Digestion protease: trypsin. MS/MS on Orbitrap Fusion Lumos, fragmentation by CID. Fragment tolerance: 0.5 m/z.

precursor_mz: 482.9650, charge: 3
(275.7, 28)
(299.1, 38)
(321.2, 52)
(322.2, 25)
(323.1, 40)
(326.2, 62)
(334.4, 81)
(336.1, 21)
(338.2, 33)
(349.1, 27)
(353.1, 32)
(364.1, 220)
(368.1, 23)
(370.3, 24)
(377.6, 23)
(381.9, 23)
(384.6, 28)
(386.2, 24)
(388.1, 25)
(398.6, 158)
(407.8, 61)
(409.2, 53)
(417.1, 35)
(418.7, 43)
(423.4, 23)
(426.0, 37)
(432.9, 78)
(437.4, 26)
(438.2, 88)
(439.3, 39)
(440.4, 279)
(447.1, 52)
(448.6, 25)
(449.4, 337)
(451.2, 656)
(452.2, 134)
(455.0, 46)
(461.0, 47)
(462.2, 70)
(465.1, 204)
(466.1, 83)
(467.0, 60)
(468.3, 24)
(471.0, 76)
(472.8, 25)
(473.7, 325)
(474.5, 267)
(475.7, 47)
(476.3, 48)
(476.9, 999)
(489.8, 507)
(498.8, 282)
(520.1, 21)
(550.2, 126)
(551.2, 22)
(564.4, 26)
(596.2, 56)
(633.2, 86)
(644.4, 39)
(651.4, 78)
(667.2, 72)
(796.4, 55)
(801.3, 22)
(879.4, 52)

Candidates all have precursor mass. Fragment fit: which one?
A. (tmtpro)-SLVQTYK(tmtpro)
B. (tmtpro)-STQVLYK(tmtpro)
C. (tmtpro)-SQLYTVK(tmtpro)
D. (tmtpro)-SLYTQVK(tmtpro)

It's C: (tmtpro)-SQLYTVK(tmtpro).

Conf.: probable
Fragment ions: 364.1 [a1], 398.6 [b4++ or y4-H2O++], 440.4 [b5-H2O++], 449.4 [b5++], 451.2 [y1], 452.2 [y1 13C], 476.9 [p-H2O+++], 489.8 [b6-H2O++], 498.8 [b6++], 520.1 [b2], 550.2 [y2], 551.2 [y2 13C], 633.2 [b3], 651.4 [y3]